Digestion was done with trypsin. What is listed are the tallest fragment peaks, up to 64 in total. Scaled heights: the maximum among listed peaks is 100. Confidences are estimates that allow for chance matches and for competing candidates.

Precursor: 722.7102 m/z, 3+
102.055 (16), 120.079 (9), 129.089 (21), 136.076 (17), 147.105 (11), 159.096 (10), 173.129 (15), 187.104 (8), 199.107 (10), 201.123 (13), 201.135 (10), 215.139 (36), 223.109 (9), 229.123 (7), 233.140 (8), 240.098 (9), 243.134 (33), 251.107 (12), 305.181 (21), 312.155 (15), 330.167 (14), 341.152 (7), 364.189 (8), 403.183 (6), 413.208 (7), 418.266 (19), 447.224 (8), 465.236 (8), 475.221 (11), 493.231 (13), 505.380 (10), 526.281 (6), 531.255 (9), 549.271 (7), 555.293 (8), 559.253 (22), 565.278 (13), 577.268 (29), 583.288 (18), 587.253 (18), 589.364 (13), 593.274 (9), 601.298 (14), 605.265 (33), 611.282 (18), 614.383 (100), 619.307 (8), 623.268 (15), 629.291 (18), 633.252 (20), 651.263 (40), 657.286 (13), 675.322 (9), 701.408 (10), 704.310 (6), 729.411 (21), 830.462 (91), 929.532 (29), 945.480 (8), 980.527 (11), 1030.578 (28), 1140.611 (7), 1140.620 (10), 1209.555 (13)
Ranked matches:
- LESYISSVEQTVTDPVLSAK - 0.99
Modified residues: none
Molecular formula: C95H156N22O35
Mass error: -0.7 ppm
Explained intensity: 47%
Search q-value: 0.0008
Measured neutral mass: 2165.109 Da
Matched peaks:
102.055 16 E immonium
120.079 9 ?
129.089 21 ?
136.076 17 Y immonium
147.105 11 ?
159.096 10 ?
173.129 15 ?
187.104 8 ?
199.107 10 ?
201.123 13 y2-NH3
201.135 10 ?
215.139 36 a2
223.109 9 ?
229.123 7 ?
233.140 8 ?
240.098 9 ?
243.134 33 b2
251.107 12 ?
305.181 21 y3
312.155 15 b3-H2O
330.167 14 b3
341.152 7 ?
364.189 8 int(SYI)
403.183 6 int(SSVE)
413.208 7 ?
418.266 19 y4
447.224 8 ?
465.236 8 a4
475.221 11 b4-H2O
493.231 13 b4
505.380 10 ?
526.281 6 ?
531.255 9 ?
549.271 7 ?
555.293 8 ?
559.253 22 ?
565.278 13 ?
577.268 29 ?
583.288 18 ?
587.253 18 ?
589.364 13 ?
593.274 9 ?
601.298 14 ?
605.265 33 ?
611.282 18 ?
614.383 100 y6
619.307 8 ?
623.268 15 ?
629.291 18 ?
633.252 20 ?
651.263 40 ?
657.286 13 ?
675.322 9 ?
701.408 10 ?
704.310 6 ?
729.411 21 y7
830.462 91 y8
929.532 29 y9
945.480 8 ?
980.527 11 ?
1030.578 28 y10
1140.611 7 ?
1140.620 10 y11-H2O
1209.555 13 ?